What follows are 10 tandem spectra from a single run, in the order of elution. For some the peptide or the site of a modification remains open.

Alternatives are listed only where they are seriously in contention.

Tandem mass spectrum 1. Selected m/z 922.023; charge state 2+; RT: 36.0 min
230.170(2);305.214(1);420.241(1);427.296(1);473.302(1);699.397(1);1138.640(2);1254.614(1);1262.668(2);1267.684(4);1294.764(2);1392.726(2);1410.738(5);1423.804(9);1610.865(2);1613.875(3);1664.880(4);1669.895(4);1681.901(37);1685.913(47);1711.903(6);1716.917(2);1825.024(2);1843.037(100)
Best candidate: [+304.2071]-DEYK[+304.2071]PEK[+304.2071] + a sodium ion in place of a proton (+21.982 Da) (site open)
Probability correct: 0.40
Runners-up: -
Precursor neutral mass: 1842.031 Da
Ions assigned:
ion	m/z
cleaved tag	305.21
b1	420.24
y3	699.40
y5	1294.76
b6	1392.73
y6	1423.80
precursor	1843.04

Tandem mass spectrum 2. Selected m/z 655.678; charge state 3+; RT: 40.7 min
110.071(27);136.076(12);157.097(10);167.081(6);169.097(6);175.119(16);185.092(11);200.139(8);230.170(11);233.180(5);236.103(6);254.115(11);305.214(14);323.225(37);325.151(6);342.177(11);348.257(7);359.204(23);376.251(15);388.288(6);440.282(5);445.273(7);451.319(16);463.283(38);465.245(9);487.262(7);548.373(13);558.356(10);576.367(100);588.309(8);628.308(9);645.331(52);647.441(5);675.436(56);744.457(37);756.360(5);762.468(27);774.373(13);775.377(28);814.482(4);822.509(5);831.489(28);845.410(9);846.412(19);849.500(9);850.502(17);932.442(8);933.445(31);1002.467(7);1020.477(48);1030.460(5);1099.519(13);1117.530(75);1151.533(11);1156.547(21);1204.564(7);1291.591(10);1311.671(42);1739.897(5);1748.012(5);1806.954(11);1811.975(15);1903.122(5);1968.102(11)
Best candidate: [+304.2071]-ASLVSSPSSAEGTQPSR
Probability correct: 0.99
Runners-up: -
Calculated monoisotopic mass: 1964.0135 Da
Bonds covered: 14 of 16
Precursor neutral mass: 1964.012 Da
Ions assigned:
ion	m/z
int(SP-28)	157.10
int(SP-18)	167.08
y1	175.12
int(SP)	185.09
cleaved tag	305.21
y3-17	342.18
a1	348.26
y3	359.20
b1	376.25
b2-18	445.27
b2	463.28
y4	487.26
a3	548.37
b3-18	558.36
b3	576.37
y5	588.31
y6-17	628.31
y6	645.33
a4	647.44
b4	675.44
b5-18	744.46
y7-18	756.36
b5	762.47
y7	774.37
b6-18	831.49
y8	845.41
b6	849.50
y9	932.44

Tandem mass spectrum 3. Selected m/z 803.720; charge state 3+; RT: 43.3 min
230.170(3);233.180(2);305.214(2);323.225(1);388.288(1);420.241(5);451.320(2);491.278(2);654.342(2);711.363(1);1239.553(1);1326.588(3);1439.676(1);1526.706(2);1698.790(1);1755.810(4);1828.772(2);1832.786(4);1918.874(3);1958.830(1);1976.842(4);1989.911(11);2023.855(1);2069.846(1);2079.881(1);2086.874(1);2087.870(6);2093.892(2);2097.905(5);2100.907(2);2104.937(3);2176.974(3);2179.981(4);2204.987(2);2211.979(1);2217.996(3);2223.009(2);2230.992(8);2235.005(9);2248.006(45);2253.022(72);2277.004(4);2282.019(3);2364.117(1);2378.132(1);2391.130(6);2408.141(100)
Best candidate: none found
Precursor neutral mass: 2408.138 Da

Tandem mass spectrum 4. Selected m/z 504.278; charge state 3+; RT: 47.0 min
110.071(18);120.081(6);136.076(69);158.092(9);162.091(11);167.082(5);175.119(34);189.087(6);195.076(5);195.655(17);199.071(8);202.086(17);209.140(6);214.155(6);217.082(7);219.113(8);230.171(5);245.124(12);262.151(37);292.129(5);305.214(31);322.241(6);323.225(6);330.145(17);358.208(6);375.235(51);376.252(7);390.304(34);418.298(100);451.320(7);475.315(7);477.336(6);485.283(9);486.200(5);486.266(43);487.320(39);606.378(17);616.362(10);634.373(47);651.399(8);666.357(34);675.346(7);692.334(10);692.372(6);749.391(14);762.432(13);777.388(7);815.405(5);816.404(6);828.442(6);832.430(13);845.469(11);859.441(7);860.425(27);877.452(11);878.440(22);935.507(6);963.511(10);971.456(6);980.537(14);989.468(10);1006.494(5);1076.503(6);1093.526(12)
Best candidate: unidentified
Precursor neutral mass: 1509.812 Da

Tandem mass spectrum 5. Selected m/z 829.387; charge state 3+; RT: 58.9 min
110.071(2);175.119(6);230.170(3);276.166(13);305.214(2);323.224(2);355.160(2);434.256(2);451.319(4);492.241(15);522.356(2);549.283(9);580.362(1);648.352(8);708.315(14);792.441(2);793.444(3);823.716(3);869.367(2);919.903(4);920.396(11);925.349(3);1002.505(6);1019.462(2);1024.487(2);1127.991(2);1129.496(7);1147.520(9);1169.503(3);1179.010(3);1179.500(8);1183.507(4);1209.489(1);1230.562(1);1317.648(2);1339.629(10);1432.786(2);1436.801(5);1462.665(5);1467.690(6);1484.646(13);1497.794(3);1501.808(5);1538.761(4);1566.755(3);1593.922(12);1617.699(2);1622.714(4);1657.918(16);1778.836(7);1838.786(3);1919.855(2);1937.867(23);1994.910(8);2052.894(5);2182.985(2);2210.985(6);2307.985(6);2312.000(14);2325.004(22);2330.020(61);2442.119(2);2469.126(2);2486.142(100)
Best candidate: [+304.2071]-EDVPAADLSDQVPDTDSETR and a sodium ion in place of a proton (+21.982 Da), position not fixed by the fragments
Probability correct: 0.90
Runners-up: -
Precursor neutral mass: 2485.139 Da
Ions assigned:
ion	m/z
y1	175.12
y2	276.17
cleaved tag	305.21
b1	434.26
y4	492.24
b2	549.28
b3	648.35
y6	708.32
precursor-17^3	823.72
y17^2	919.90
y8	920.40
y9	1019.46
b7	1024.49
y10	1147.52
b10	1339.63
y13	1462.67
b11	1467.69
a12	1538.76
b12	1566.76
b14	1778.84
y17	1838.79
y18-18	1919.86
y18	1937.87
b16	1994.91
y19	2052.89
a18	2182.99
b18	2210.99
precursor	2486.14

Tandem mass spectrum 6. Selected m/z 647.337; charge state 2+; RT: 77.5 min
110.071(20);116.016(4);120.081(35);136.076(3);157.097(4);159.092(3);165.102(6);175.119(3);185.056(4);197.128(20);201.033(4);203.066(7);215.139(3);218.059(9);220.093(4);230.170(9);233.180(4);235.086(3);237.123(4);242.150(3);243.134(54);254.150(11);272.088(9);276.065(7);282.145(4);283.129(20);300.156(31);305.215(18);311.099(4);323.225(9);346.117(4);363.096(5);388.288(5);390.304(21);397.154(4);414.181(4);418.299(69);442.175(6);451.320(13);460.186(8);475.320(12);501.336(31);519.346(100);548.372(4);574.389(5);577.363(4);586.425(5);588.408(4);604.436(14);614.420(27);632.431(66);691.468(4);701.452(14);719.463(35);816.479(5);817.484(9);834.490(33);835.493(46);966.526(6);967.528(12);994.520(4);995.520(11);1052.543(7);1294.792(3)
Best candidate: [+304.2071]-ITISDC[+57.0215]GQ[-17.0265]L
Probability correct: 0.30
Runners-up: -
Precursor neutral mass: 1292.659 Da
Ions assigned:
ion	m/z
int(SD-18)	185.06
int(TI-18)	197.13
int(SD)	203.07
int(TI)	215.14
int(C[+57.0215]G)	218.06
y2	243.13
int(DC[+57.0215])	276.07
y3-18	282.15
y3-17	283.13
y3	300.16
cleaved tag	305.22
int(SDC[+57.0215])	363.10
a1	390.30
b1	418.30
y4-18	442.18
y4	460.19
b2-18	501.34
b2	519.35
a3	604.44
b3-18	614.42
b3	632.43
a4	691.47
b4-18	701.45
b4	719.46
b5-18	816.48
b5	834.49
a6	966.53
b6	994.52

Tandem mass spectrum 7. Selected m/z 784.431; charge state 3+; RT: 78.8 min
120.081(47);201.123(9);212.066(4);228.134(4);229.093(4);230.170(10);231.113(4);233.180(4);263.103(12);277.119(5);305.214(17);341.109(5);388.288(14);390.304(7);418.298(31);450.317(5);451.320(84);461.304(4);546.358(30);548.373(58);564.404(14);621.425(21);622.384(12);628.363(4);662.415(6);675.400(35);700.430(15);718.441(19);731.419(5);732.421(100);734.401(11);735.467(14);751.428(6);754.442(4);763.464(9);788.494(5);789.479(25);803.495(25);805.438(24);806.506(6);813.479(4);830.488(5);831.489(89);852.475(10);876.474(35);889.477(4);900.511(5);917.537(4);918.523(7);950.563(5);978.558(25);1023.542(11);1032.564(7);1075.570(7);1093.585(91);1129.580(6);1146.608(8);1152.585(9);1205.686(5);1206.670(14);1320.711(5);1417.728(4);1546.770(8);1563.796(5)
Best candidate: [+304.2071]-IQEGVFDINNE[-18.0106]ANGIK[+304.2071]
Probability correct: 0.90
Runners-up: -
Calculated monoisotopic mass: 2350.2778 Da
Bonds covered: 15 of 15
Precursor neutral mass: 2350.271 Da
Ions assigned:
ion	m/z
immonium F	120.08
int(IN)	228.13
int(NN)	229.09
int(FD)	263.10
cleaved tag	305.21
a1	390.30
b1	418.30
y1	451.32
b2	546.36
y2	564.40
y3	621.43
b3	675.40
y4-17	718.44
b4	732.42
y4	735.47
y5-17	789.48
a5	803.50
y5	806.51
b5-18	813.48
b5	831.49
y6-17	900.51
y6	917.54
a6	950.56
b6	978.56
b7-18	1075.57
b7	1093.59
b8	1206.67
b9	1320.71
b10-17	1417.73

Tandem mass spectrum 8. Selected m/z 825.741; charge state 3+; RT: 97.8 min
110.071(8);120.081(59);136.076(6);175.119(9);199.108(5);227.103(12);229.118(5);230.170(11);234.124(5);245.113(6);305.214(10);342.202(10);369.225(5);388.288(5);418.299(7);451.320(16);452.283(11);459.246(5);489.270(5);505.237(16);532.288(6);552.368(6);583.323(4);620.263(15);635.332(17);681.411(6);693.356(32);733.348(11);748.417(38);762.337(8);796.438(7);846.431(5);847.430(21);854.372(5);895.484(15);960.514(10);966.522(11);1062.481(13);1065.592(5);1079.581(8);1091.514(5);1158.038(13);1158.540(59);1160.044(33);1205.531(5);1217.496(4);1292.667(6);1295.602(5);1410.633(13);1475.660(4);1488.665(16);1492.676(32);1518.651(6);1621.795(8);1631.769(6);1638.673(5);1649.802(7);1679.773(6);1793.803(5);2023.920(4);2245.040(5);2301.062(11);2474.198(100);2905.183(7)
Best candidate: [+304.2071]-FMQDPMEIFVDDETK[+304.2071] with a sodium ion in place of a proton (+21.982 Da) (unlocalised)
Probability correct: 0.75
Runners-up: -
Precursor neutral mass: 2474.201 Da
Ions assigned:
ion	m/z
immonium F	120.08
cleaved tag	305.21
y1	451.32
b1	452.28
y2	552.37
b2	583.32
y3	681.41
y4	796.44
b7	1205.53
b11	1679.77
y14	2023.92

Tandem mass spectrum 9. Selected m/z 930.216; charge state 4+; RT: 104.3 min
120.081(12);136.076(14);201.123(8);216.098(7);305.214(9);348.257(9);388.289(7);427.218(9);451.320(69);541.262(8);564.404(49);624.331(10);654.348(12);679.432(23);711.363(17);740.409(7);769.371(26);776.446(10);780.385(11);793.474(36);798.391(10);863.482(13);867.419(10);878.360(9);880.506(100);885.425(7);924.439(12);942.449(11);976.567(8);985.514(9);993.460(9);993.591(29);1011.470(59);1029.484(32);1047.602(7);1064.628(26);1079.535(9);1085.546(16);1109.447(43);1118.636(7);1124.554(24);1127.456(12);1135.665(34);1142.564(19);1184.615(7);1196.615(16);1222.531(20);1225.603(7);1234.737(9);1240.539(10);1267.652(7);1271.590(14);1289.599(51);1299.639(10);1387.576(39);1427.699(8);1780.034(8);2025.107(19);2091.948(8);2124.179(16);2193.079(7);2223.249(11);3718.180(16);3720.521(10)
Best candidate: [+304.2071]-S[+79.9663]YSSSSGSLM[+15.9949]PSLENLDLSQVAAISNDLK[+304.2071]
Probability correct: 0.60
Runners-up: [+304.2071]-SYS[+79.9663]SSSGSLM[+15.9949]PSLENLDLSQVAAISNDLK[+304.2071] (confidence 0.25); [+304.2071]-SYSS[+79.9663]SSGSLM[+15.9949]PSLENLDLSQVAAISNDLK[+304.2071] (confidence 0.05)
The peaks do not settle the modification site.
Precursor neutral mass: 3716.835 Da
Ions assigned for the leading candidate:
ion	m/z
immonium Y	136.08
int(SL)	201.12
int(SQ)	216.10
cleaved tag	305.21
int(PSLE)	427.22
y1	451.32
int(PSLEN)	541.26
y2	564.40
b3-98	624.33
int(PSLENL)	654.35
y3	679.43
b4-98	711.36
y4-17	776.45
y4	793.47
b5-98	798.39
y5-17	863.48
b5-18	878.36
y5	880.51
b6-98	885.43
b7-98	942.45
y6-17	976.57
y6	993.59
b8-98	1029.48
y7-17	1047.60
y7	1064.63
b8-18	1109.45
y8-17	1118.64
b8	1127.46
y8	1135.67
b9-98	1142.56
b9-18	1222.53
y9	1234.74
b9	1240.54
b10-98	1289.60
b10	1387.58
b17-64	2091.95

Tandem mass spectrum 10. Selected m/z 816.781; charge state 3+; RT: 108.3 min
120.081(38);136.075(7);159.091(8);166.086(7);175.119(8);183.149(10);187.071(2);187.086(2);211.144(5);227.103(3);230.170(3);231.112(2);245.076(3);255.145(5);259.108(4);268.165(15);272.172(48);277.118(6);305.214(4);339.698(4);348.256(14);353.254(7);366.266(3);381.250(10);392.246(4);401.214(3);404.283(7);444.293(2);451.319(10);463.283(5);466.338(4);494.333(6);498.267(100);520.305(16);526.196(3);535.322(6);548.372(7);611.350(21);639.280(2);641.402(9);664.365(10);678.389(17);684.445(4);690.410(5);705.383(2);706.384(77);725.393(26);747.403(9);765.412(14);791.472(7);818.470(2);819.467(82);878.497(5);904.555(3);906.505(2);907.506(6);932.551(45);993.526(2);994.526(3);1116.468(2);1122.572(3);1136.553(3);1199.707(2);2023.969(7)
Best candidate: [+304.2071]-SAGWIIPIGLLFC[+47.9847]NLPEPR
Probability correct: 0.85
Runners-up: -
Calculated monoisotopic mass: 2447.3207 Da
Bonds covered: 13 of 18
Precursor neutral mass: 2447.321 Da
Ions assigned:
ion	m/z
immonium F	120.08
immonium W	159.09
y1	175.12
int(IP-28)	183.15
int(IP)	211.14
int(PE)	227.10
y2-17	255.15
int(PIG)	268.17
y2	272.17
cleaved tag	305.21
int(IPIG)	381.25
b1	392.25
y3	401.21
b2	463.28
int(PIGLL)	494.33
y4	498.27
b3	520.31
int(LFC[+47.9847]N)	526.20
y5	611.35
int(PIGLLF)	641.40
a4	678.39
b4	706.38
y6	725.39
a5	791.47
b5	819.47
a6	904.56
b6	932.55
y17^2	993.53
b9	1199.71

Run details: Source species: Rattus norvegicus. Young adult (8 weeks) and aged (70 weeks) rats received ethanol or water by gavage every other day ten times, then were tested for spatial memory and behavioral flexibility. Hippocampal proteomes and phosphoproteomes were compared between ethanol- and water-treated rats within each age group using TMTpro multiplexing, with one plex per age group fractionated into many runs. The sample: material: hippocampus; time: young adult (8 weeks old at start); tmt mix: ethanol gavage and water gavage rats; fraction: 23. Protein digestion was performed with trypsin. Which instrument? Q Exactive HF.